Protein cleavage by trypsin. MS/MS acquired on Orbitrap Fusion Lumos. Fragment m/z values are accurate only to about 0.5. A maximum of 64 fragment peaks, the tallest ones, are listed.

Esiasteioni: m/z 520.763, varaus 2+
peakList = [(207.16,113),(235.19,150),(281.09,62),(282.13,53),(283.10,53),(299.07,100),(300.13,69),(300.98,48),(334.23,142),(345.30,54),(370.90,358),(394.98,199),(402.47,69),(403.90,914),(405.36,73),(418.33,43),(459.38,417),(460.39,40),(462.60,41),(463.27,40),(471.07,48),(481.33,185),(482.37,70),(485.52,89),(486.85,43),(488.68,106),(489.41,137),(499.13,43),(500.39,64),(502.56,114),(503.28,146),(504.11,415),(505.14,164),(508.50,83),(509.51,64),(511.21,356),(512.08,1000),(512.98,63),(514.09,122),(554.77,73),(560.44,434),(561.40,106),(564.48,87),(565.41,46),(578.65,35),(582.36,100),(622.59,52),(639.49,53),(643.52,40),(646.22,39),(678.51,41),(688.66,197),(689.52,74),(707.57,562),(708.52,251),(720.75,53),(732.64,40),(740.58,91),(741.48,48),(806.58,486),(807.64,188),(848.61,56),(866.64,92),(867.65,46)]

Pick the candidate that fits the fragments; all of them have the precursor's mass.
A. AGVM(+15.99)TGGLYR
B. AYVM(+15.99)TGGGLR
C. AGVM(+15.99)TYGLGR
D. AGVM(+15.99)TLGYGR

AYVM(+15.99)TGGGLR, candidate B. Ion types: b and y; matched: 5 for A, 15 for B, 7 for C and 6 for D.

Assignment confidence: secure
Peak annotations: precursor-H2O++ = 512.08, y8++ = 403.90, y7 = 707.57, y8 = 806.58, y6 = 560.44, y5 = 459.38, y7 M+1 = 708.52, y8-H2O++ = 394.98, y8 M+1 = 807.64, b4 = 481.33, b2 = 235.19, b3 = 334.23, a2 = 207.16, y6 M+1 = 561.40, b5 = 582.36, b9 = 866.64, y9++ = 485.52, b4 M+1 = 482.37, y4 = 402.47, y3 = 345.30, b6 = 639.49, b9 M+1 = 867.65, y5 M+1 = 460.39, b4-H2O = 463.27